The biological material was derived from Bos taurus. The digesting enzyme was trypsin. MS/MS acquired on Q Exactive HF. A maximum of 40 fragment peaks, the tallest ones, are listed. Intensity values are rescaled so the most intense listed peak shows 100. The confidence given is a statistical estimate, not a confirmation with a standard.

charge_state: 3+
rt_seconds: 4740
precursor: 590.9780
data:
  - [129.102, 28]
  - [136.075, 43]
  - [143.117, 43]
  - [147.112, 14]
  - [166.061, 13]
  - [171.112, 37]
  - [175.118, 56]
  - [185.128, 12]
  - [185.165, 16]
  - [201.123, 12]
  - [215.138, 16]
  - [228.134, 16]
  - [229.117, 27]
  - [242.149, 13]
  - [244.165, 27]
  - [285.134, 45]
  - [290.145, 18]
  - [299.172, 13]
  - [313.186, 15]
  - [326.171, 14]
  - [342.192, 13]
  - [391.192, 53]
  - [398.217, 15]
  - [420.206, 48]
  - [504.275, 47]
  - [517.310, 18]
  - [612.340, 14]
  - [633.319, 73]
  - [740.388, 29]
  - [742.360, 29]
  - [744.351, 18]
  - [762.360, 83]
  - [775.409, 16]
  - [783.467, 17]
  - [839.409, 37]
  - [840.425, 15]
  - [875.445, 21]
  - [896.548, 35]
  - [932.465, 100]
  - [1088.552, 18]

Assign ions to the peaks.
y1 +R 175.118, y2 +D 290.145, y3 +T 391.192, y4 +I 504.275, y5 +E 633.319, y6 +E 762.360, y7 +L 875.445, y8 +G 932.465, y10 +GV 1088.552, b2 +VA 171.112, b3 +G 228.134, b4 +A 299.172, b9 740.388, y6-18 744.351, a2 143.117, internal AL 185.128, internal IT 215.138, internal GAL 242.149, internal AGAL 313.186

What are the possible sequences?
VAGALAEAGVGLEEITDR
Conf.: very high